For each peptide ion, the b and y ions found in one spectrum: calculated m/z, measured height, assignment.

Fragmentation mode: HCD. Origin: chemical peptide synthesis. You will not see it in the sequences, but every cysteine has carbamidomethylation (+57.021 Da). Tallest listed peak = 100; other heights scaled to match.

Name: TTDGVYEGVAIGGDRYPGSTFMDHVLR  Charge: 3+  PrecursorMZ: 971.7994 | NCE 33
-----
	175.119 <16> = y1+
	203.103 <13> = b2+
	288.203 <4> = y2+
	318.130 <5> = b3+
	375.151 <19> = b4+
	387.271 <2> = y3+
	474.219 <10> = b5+
	524.330 <77> = y4+
	630.314 <2> = y11++
	637.283 <2> = b6+
	639.357 <3> = y5+
	766.325 <1> = b7+
	770.398 <3> = y6+
	789.896 <24> = y13++
	823.347 <2> = b8+
	847.409 <2> = y14++
	875.920 <3> = y15++
	876.415 <5> = b17++
	904.431 <36> = y16++
	904.926 <33> = b18++
	917.466 <3> = y7+
	922.415 <1> = b9+
	960.973 <22> = y17++
	996.491 <50> = y18++
	1018.514 <4> = y8+
	1046.026 <10> = y19++
	1074.536 <73> = y20++
	1105.546 <1> = y9+
	1139.058 <45> = y21++
	1162.567 <2> = y10+
	1163.558 <2> = b12+
	1220.579 <100> = b13+
	1220.589 <100> = y22++
	1259.620 <16> = y11+
	1270.124 <9> = y23++
	1298.634 <12> = y24++
	1356.148 <16> = y25++
	1406.672 <2> = y26++
	1422.683 <6> = y12+
-----

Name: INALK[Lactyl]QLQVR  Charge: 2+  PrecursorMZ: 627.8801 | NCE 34
-----
	175.119 <100> = y1+
	228.134 <45> = b2+
	274.187 <19> = y2+
	299.171 <40> = b3+
	402.246 <14> = y3+
	412.255 <4> = b4+
	422.256 <5> = y6++
	427.261 <6> = b7++
	515.330 <18> = y4+
	643.389 <49> = y5+
	843.505 <71> = y6+
	956.589 <32> = y7+
	1027.626 <43> = y8+
-----

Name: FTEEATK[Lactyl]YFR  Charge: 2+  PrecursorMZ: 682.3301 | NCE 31
-----
	175.119 <100> = y1+
	249.123 <47> = b2+
	322.187 <21> = y2+
	378.166 <3> = b3+
	393.711 <2> = y5++
	440.208 <6> = b7++
	485.251 <34> = y3+
	507.209 <2> = b4+
	578.246 <1> = b5+
	595.274 <6> = b9++
	685.367 <26> = y4+
	786.414 <34> = y5+
	857.452 <53> = y6+
	986.494 <45> = y7+
	1115.537 <53> = y8+
	1216.584 <17> = y9+
-----

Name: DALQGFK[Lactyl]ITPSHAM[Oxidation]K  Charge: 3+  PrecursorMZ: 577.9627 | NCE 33
-----
	147.113 <12> = y1+
	187.071 <55> = b2+
	294.148 <11> = y2+
	300.155 <21> = b3+
	343.668 <15> = y6++
	365.185 <12> = y3+
	394.192 <8> = y7++
	416.714 <2> = b7++
	428.214 <3> = b4+
	450.734 <1> = y8++
	485.235 <3> = b5+
	502.244 <12> = y4+
	550.792 <16> = y9++
	589.276 <9> = y5+
	624.326 <7> = y10++
	632.304 <3> = b6+
	652.837 <10> = y11++
	686.329 <100> = y6+
	716.866 <4> = y12++
	773.408 <1> = y13++
	787.377 <79> = y7+
	832.420 <3> = b7+
	900.461 <49> = y8+
	1100.577 <14> = y9+
	1247.645 <3> = y10+
	1304.667 <8> = y11+
-----

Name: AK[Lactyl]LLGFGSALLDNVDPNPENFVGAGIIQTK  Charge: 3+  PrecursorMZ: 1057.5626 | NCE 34
-----
	147.113 <40> = y1+
	272.160 <100> = b2+
	376.219 <24> = y3+
	385.245 <82> = b3+
	489.303 <22> = y4+
	659.409 <27> = y6+
	787.467 <79> = y8+
	886.536 <53> = y9+
	1127.589 <23> = y21++
	1341.692 <32> = b26++
	1373.742 <45> = y13+
-----

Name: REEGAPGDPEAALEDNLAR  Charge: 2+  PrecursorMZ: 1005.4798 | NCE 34
-----
	175.119 <14> = y1+
	415.194 <6> = b3+
	473.283 <26> = y4+
	812.353 <100> = b8+
	1198.606 <92> = y11+
	1537.677 <7> = b15+
	1835.841 <7> = b18+
-----

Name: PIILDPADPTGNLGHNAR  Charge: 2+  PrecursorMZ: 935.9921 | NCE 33
-----
	175.119 <4> = y1+
	211.144 <69> = b2+
	246.156 <1> = y2+
	324.228 <40> = b3+
	360.199 <4> = y3+
	437.312 <6> = b4+
	497.258 <2> = y4+
	518.768 <7> = y10++
	552.339 <23> = b5+
	554.279 <5> = y5+
	576.281 <3> = y11++
	660.326 <12> = y13++
	667.363 <4> = y6+
	717.840 <2> = y14++
	781.406 <1> = y7+
	835.456 <3> = b8+
	838.428 <5> = y8+
	887.466 <2> = y17++
	939.476 <1> = y9+
	1036.528 <100> = y10+
	1151.555 <7> = y11+
	1222.592 <4> = y12+
	1319.645 <73> = y13+
	1434.672 <16> = y14+
	1547.756 <8> = y15+
	1660.840 <2> = y16+
-----

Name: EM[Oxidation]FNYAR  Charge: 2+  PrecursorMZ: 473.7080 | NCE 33
-----
	175.119 <35> = y1+
	246.156 <24> = y2+
	262.135 <1> = y4++
	277.085 <6> = b2+
	335.669 <1> = y5++
	409.187 <1> = y6++
	409.219 <36> = y3+
	523.262 <49> = y4+
	670.331 <100> = y5+
	817.366 <1> = y6+
-----

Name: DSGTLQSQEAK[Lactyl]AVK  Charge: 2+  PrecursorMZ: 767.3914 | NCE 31
-----
	147.113 <100> = y1+
	203.066 <17> = b2+
	246.181 <14> = y2+
	317.218 <27> = y3+
	361.135 <56> = b4+
	474.219 <21> = b5+
	517.334 <6> = y4+
	588.372 <33> = y5+
	689.310 <6> = b7+
	717.414 <25> = y6+
	845.473 <14> = y7+
	932.505 <79> = y8+
	1017.448 <1> = b10+
	1060.563 <53> = y9+
	1173.647 <16> = y10+
	1274.695 <2> = y11+
	1331.717 <7> = y12+
-----

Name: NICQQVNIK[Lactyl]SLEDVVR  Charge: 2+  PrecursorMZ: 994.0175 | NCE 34
-----
	175.119 <58> = y1+
	228.134 <25> = b2+
	373.256 <11> = y3+
	388.165 <100> = b3+
	488.283 <9> = y4+
	617.325 <10> = y5+
	817.441 <26> = y7+
	1017.557 <29> = y8+
	1130.642 <10> = y9+
	1244.684 <31> = y10+
	1343.753 <23> = y11+
	1471.812 <13> = y12+
-----